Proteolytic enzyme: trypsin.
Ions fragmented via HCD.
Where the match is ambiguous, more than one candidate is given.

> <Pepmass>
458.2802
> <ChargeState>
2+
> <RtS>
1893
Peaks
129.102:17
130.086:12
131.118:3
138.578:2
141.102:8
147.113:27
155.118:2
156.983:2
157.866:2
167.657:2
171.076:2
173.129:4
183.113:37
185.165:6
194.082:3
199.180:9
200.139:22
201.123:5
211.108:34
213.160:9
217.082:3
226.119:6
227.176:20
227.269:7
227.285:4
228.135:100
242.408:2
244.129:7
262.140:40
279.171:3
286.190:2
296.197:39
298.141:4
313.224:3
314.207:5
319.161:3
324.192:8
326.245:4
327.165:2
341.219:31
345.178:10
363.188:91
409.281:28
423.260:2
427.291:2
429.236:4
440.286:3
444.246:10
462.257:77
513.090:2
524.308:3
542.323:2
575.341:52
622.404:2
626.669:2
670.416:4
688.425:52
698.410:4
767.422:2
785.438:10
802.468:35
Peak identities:
| m/z | ion |
|---|---|
| 129.10 | y1-H2O |
| 130.09 | y1-NH3 |
| 147.11 | y1 |
| 173.13 | int(VT-CO) |
| 183.11 | int(VT-H2O) |
| 185.17 | int(LV-CO) |
| 199.18 | int(LL-CO) |
| 200.14 | a2 |
| 201.12 | int(VT) |
| 211.11 | b2-NH3 |
| 213.16 | int(LV) |
| 217.08 | int(TD) |
| 227.18 | int(LL) |
| 228.14 | b2 |
| 244.13 | y2-H2O |
| 262.14 | y2 |
| 279.17 | y5-H2O++ |
| 296.20 | int(LVT-H2O) |
| 313.22 | a3 |
| 314.21 | int(LVT) |
| 324.19 | b3-NH3 |
| 326.25 | int(LLV) |
| 341.22 | b3 |
| 345.18 | y3-H2O |
| 363.19 | y3 |
| 427.29 | int(LLVT) |
| 429.24 | int(LVTD) |
| 440.29 | int(NLLV) |
| 444.25 | y4-H2O |
| 462.26 | y4 |
| 575.34 | y5 |
| 670.42 | y6-H2O |
| 688.43 | y6 |
| 785.44 | y7-NH3 |
| 802.47 | y7 |
Assignment: LNLLVTDK 99%
Modifications: none
Formula: C41H74N10O13
Theoretical neutral mass: 914.5437 Da
Precursor error: +2.4 ppm
Bond coverage: 7 of 7
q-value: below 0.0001
Measured neutral mass: 914.546 Da
Order taken from the database: none